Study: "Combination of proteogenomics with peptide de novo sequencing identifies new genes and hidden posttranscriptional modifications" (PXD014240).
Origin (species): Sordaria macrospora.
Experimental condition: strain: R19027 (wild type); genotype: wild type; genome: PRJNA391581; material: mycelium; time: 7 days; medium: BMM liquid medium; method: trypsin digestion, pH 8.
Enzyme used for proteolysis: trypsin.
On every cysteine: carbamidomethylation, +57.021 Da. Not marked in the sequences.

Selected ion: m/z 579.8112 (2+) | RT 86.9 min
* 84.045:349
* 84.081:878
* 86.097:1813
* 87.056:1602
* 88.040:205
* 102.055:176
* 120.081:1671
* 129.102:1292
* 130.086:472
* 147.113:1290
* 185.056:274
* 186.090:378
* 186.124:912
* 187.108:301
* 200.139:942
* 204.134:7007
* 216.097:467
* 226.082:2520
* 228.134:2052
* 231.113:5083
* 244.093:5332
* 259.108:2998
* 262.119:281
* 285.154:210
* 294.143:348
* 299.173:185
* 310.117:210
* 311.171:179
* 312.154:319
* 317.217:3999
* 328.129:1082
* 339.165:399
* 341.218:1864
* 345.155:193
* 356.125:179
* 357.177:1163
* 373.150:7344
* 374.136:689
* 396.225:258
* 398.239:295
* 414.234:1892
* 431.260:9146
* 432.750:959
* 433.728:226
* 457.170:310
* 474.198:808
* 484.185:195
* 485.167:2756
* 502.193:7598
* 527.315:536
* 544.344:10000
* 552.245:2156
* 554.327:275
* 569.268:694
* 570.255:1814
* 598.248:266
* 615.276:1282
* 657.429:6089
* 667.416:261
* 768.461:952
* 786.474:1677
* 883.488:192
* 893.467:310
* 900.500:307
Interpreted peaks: 147.113: y1 +K | 204.134: y2 +G | 317.217: y3 +L | 431.260: y4 +N | 544.344: y5 +I | 657.429: y6 +L | 786.474: y7 +E | 259.108: b2 +[Gln->pyro-Glu]-QF | 373.150: b3 +N | 502.193: b4 +E | 615.276: b5 +L | 129.102: y1-H2O | 130.086: y1-NH3 | 186.124: y2-H2O | 187.108: y2-NH3 | 414.234: y4-NH3 | 527.315: y5-NH3 | 768.461: y7-H2O | 883.488: y8-NH3 | 356.125: b3-NH3 | 484.185: b4-H2O | 485.167: b4-NH3 | 598.248: b5-NH3 | 84.045: a1 | 231.113: a2 | 345.155: a3 | 474.198: a4 | 200.139: IN-CO internal | 216.097: NE-CO internal | 226.082: NE-H2O internal | 228.134: IN internal | 244.093: NE internal | 262.119: FN internal | 285.154: NLG internal | 339.165: NEL-H2O internal | 341.218: LIN internal | 357.177: NEL internal | 398.239: INLG internal | 84.081: Imm-K-NH3 | 86.097: Imm-L/I | 87.056: Imm-N | 102.055: Imm-E | 120.081: Imm-F
Proposed sequence: [Gln->pyro-Glu]-QFNELINLGK - 0.99
Modifications: cyclisation to pyroglutamate on the N-terminus
Calculated monoisotopic mass: 1157.6081 Da
Intensity explained: 89%
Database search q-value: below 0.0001
Protein: RNA helicase (SMACR_04342, A0A8S9A3V3)
Location: 182-191
Neutral mass: 1157.608 Da